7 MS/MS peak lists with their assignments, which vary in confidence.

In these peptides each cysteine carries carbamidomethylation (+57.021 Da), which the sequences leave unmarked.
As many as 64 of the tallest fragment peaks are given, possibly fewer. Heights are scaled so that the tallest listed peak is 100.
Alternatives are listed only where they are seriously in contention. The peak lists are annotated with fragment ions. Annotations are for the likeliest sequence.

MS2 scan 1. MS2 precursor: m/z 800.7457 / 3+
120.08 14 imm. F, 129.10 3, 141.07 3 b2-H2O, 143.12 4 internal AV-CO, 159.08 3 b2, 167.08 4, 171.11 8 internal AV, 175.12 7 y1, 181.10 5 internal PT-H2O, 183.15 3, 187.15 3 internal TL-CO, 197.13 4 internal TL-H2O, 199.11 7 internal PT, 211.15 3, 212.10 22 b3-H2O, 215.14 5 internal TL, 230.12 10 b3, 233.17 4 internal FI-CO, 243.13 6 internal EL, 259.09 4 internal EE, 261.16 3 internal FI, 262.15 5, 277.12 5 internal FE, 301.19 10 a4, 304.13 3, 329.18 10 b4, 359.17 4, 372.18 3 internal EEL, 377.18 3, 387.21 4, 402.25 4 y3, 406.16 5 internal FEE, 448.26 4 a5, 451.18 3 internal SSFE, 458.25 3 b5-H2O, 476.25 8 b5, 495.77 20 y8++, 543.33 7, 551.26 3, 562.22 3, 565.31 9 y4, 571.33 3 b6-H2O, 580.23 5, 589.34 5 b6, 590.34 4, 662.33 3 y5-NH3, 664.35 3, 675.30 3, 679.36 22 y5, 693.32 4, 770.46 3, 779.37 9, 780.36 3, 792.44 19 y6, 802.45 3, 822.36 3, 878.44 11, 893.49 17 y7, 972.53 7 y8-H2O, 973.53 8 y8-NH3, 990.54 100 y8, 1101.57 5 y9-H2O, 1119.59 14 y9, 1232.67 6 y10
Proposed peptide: ASAVFISSFEELEPTLNYNLR
Match confidence: 99%
Could also be: -
Intensity explained: 80%
Bonds covered: 14 of 20
Stretches of unproven order: A1-S2, S7-E11, N19-L20

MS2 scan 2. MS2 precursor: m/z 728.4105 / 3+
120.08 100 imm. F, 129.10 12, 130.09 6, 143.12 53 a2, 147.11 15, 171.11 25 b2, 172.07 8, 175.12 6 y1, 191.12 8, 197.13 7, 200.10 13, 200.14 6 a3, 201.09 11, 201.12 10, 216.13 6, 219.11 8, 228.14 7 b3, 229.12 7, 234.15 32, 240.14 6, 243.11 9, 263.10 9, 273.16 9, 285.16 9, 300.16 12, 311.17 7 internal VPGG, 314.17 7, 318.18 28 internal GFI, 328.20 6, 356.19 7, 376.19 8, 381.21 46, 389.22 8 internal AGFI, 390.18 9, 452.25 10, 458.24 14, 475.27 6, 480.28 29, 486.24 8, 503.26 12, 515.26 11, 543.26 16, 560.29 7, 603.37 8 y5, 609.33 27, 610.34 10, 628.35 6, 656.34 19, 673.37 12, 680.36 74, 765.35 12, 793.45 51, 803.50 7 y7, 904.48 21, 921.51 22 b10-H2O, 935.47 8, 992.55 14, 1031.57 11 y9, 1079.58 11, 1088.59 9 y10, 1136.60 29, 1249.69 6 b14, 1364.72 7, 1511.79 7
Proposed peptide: VAGFITPVPGGVGPMTVAMLLR
Match confidence: 90%
Could also be: -
Intensity explained: 30%
Bonds covered: 8 of 21
Stretches of unproven order: V1-A2, F4-V12, T16-V17, A18-L21

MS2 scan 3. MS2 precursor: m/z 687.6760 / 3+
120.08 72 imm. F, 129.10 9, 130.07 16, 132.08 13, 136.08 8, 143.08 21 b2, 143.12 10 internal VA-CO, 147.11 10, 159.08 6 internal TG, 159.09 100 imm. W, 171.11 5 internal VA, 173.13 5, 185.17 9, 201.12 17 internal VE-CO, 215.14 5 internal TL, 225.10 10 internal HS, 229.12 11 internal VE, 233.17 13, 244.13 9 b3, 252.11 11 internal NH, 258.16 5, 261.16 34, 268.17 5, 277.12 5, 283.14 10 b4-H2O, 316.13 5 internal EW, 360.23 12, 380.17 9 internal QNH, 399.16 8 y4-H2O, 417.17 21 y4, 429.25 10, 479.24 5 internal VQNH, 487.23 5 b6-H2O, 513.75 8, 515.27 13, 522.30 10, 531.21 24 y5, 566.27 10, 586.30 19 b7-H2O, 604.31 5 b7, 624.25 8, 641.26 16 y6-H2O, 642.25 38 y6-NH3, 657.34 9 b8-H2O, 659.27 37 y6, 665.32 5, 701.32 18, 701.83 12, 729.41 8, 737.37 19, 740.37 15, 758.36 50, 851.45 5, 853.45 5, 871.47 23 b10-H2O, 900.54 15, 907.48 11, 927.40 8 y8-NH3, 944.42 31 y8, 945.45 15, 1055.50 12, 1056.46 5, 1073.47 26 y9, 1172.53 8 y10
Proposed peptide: AATGFGVATLVEWVQNHSSS
Match confidence: 90%
Could also be: -
Intensity explained: 60%
Bonds covered: 9 of 19
Stretches of unproven order: G4-V7, A8-L10, W13-V14, H17-S20

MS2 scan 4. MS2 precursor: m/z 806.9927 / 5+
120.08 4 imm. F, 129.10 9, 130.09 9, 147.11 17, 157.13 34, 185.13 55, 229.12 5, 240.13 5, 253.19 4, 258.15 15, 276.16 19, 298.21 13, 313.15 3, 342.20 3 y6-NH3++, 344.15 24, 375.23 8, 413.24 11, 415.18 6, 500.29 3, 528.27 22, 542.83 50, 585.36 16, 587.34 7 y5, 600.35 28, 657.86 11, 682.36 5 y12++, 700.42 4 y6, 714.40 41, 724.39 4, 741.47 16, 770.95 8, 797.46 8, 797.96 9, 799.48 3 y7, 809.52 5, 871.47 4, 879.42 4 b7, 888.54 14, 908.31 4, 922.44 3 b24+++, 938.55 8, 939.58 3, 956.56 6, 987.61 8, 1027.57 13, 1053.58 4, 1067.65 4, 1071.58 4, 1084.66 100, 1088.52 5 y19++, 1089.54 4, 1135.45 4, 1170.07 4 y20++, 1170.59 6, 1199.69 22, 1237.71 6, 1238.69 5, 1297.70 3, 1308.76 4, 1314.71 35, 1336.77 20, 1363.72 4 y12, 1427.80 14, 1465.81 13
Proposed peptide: LQHQWDAISGMPTNLYGQNDNFHPENSHVLPALMR
Match confidence: 60%
Could also be: another sequence or form (40%)

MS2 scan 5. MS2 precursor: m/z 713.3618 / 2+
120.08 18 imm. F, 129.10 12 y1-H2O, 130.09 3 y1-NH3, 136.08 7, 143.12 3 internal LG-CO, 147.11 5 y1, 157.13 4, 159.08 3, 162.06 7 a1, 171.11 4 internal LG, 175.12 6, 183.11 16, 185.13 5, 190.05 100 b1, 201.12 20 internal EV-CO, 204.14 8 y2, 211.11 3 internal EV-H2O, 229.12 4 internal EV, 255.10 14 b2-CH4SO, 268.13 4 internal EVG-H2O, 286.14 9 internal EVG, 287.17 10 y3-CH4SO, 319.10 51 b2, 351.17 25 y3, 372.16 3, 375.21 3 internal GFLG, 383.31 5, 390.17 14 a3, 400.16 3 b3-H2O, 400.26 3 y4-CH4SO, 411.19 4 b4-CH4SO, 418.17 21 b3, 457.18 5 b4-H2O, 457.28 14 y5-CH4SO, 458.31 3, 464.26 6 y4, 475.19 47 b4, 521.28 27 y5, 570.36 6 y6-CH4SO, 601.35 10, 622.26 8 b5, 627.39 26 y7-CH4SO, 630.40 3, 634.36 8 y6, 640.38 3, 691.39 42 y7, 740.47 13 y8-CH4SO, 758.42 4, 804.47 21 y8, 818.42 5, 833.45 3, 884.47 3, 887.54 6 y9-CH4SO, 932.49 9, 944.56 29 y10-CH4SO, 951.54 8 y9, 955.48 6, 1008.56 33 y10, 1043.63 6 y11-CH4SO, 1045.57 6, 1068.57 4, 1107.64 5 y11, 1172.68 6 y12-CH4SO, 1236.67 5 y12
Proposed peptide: (ac)-M(ox)EVGFLGLGIM(ox)GK
Match confidence: 99%
Could also be: -
Intensity explained: 86%
Bonds covered: 12 of 12
Stretches of unproven order: none

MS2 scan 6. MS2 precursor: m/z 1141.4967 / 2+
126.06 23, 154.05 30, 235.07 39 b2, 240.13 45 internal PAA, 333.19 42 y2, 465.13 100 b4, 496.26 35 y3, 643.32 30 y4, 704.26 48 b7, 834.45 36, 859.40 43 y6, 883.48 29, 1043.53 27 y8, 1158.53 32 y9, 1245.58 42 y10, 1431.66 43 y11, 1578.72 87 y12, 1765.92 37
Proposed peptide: SM(ox)DDPAAFWSDIASEFYWK
Match confidence: 99%
Could also be: -
Intensity explained: 80%
Bonds covered: 11 of 18
Stretches of unproven order: S1-M2, P5-A7, I12-A13, S14-E15, W18-K19

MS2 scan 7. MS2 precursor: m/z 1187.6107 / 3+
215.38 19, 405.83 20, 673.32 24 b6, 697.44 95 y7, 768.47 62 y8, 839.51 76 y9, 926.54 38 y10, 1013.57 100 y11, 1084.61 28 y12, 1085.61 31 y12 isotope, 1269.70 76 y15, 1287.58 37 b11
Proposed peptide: APEDLFLDEQEPAATGFLSFLGGAASSAAPAVIAAR
Match confidence: 90%
Could also be: -
Intensity explained: 93%
Bonds covered: 9 of 35
Stretches of unproven order: A1-F6, L7-E11, P12-L21, G22-A24, P30-R36

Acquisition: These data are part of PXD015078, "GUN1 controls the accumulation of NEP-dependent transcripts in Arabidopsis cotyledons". The sample was taken from Arabidopsis thaliana. Protease for the digest: trypsin. MS/MS acquired on Q Exactive.